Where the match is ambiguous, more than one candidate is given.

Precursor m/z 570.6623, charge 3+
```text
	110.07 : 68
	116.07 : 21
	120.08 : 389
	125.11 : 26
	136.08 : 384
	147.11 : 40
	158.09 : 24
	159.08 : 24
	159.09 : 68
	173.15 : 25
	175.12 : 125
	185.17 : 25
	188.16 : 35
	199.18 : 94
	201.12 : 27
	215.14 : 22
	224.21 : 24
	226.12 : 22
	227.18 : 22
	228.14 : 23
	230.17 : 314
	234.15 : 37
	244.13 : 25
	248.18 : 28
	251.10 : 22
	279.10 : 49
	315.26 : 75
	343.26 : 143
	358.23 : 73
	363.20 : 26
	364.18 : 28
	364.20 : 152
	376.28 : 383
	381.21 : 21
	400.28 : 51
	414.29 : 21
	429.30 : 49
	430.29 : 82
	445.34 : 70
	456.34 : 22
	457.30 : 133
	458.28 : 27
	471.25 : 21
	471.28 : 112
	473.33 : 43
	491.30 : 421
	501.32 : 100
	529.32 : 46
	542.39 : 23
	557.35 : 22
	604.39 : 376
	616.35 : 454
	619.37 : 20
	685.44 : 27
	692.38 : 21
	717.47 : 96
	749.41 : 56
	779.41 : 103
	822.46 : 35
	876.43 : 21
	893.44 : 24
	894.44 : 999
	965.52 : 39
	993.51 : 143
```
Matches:
1. (+229.16)-ISADYDVLLDK(+229.16) (0.99)
Error: -0.1 ppm | Intensity explained: 67% | Bonds covered: 10 of 10 | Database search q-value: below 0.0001 | Measured neutral mass: 1708.965 Da | Order not shown by the fragments: none
Matched peaks:
```text
	110.07 : 68 unassigned
	116.07 : 21 unassigned
	120.08 : 389 unassigned
	125.11 : 26 unassigned
	136.08 : 384 immonium Y
	147.11 : 40 unassigned
	158.09 : 24 unassigned
	159.08 : 24 int. SA
	159.09 : 68 unassigned
	173.15 : 25 unassigned
	175.12 : 125 unassigned
	185.17 : 25 unassigned
	188.16 : 35 unassigned
	199.18 : 94 int. LL-CO
	201.12 : 27 unassigned
	215.14 : 22 unassigned
	224.21 : 24 unassigned
	226.12 : 22 unassigned
	227.18 : 22 int. LL
	228.14 : 23 unassigned
	230.17 : 314 whole tag
	234.15 : 37 unassigned
	244.13 : 25 unassigned
	248.18 : 28 unassigned
	251.10 : 22 int. DY-CO
	279.10 : 49 int. DY
	315.26 : 75 a1
	343.26 : 143 b1
	358.23 : 73 unassigned
	363.20 : 26 unassigned
	364.18 : 28 unassigned
	364.20 : 152 unassigned
	376.28 : 383 y1
	381.21 : 21 unassigned
	400.28 : 51 unassigned
	414.29 : 21 unassigned
	429.30 : 49 unassigned
	430.29 : 82 b2
	445.34 : 70 unassigned
	456.34 : 22 unassigned
	457.30 : 133 unassigned
	458.28 : 27 unassigned
	471.25 : 21 unassigned
	471.28 : 112 unassigned
	473.33 : 43 a3
	491.30 : 421 y2
	501.32 : 100 b3
	529.32 : 46 unassigned
	542.39 : 23 unassigned
	557.35 : 22 unassigned
	604.39 : 376 y3
	616.35 : 454 b4
	619.37 : 20 unassigned
	685.44 : 27 unassigned
	692.38 : 21 unassigned
	717.47 : 96 y4
	749.41 : 56 unassigned
	779.41 : 103 b5
	822.46 : 35 unassigned
	876.43 : 21 b6-H2O
	893.44 : 24 unassigned
	894.44 : 999 b6
	965.52 : 39 a7
	993.51 : 143 b7
```

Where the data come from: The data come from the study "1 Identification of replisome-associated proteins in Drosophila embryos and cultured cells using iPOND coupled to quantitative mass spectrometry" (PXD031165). The sample analysed here came from Drosophila melanogaster. Experimental condition: extract: iPOND streptavidin pull-down of EdU-labelled nascent chromatin; multiplexed conditions: EdU pulse and thymidine chase replicates. Protease used: trypsin. Fragmentation: HCD.